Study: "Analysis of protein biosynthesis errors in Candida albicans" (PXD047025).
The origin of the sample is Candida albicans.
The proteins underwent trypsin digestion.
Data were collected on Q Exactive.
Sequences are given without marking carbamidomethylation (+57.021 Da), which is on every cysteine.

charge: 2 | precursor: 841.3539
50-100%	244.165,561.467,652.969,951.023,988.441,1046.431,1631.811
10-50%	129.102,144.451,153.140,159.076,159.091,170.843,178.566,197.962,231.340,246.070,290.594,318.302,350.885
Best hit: TGSSTTTSCM(+15.99)LGCFR
Est. probability: 0.60
Next best: other, 0.40
Observed mass: 1680.693 Da
Annotated peaks: y8 1046.431; b2 +TG 159.076